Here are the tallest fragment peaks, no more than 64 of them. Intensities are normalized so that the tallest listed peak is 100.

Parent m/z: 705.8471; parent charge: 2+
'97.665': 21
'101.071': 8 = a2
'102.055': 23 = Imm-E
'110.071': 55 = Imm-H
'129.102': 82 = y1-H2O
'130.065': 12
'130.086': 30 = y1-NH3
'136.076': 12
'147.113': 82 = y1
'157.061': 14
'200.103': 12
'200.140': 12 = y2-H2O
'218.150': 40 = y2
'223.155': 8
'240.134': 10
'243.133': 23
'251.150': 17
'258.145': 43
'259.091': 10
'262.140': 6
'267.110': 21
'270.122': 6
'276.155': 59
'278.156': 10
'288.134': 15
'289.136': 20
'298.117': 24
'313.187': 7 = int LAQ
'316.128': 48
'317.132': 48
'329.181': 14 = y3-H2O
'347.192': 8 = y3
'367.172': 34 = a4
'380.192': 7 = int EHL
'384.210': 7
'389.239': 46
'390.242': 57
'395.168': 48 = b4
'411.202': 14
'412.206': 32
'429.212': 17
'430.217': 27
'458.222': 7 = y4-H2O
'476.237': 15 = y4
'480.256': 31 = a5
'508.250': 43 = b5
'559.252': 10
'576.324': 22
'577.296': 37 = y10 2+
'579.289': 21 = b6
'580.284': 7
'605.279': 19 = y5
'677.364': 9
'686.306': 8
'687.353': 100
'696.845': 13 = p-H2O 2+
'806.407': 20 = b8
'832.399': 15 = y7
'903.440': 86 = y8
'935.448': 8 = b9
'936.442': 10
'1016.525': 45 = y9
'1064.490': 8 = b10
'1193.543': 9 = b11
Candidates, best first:
  GAEHLAQVQ(deam)EEAK (secure)
PTMs: deamidation on Q9
Chemical formula: C59H95N17O23
Precursor mass error: +0.7 ppm
Cleavages seen: 9 of 12
Order not fixed by the main ion series: G1-E3, Q7-V8

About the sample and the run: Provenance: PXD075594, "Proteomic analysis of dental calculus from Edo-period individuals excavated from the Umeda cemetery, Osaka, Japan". Calculus (<10 mg) decalcified with EDTA (Tryps-IN protocol); EDTA supernatant and washed pellet fractions digested with trypsin and Lys-C, C18 StageTip cleanup; LC-MS/MS on Orbitrap Q Exactive Plus. Sample details: organism: Homo sapiens; material: dental calculus (archaeological). Protease for the digest: trypsin. The measurements used Q Exactive Plus as the mass spectrometer and HCD for fragmentation.